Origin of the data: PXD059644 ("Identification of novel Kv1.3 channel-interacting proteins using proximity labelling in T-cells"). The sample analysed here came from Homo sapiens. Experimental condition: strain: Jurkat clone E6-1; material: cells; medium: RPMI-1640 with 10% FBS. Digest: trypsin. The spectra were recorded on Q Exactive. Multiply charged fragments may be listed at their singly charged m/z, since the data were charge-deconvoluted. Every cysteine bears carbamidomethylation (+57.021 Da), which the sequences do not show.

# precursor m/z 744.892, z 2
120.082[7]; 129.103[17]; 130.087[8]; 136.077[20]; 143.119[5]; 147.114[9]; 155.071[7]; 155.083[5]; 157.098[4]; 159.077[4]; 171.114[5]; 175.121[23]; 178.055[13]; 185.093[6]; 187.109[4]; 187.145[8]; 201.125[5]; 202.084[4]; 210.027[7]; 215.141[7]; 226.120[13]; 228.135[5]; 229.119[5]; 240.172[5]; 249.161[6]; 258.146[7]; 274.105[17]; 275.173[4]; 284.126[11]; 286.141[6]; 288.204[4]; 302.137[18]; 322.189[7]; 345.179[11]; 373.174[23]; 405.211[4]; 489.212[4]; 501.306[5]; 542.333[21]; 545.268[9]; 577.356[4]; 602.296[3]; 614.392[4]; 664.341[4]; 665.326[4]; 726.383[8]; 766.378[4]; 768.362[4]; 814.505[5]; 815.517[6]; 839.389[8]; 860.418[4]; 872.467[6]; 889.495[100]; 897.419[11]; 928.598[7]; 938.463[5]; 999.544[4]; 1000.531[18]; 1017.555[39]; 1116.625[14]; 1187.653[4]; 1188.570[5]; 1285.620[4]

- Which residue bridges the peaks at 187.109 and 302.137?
  Delta = 115.028; match: aspartate (D) (residue mass 115.027).

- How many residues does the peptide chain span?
  Peptide length = 13 residues.

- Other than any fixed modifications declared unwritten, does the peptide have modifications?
  Negative.

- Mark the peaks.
  Imm-Y 136.077 | internal AV-28 143.119 | internal AV 171.114 | y1 175.121 | b2 187.109 | internal QP 226.120 | internal VQ 228.135 | internal SDA 274.105 | b3-18 284.126 | internal DAV 286.141 | y2 288.204 | b3 302.137 | a4 345.179 | b4 373.174 | internal PNNY 489.212 | internal PNNYL 602.296 | y7-17 872.467 | y7 889.495 | y8-17 1000.531 | y8 1017.555 | y9 1116.625 | y10 1187.653

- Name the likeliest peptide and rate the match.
  VSDAVQPNNYLIR
Estimated confidence: very high
Other possibilities: none close

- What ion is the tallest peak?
  That's y7 at m/z 889.495, in other words the last 7 residues (PNNYLIR), charge 1+.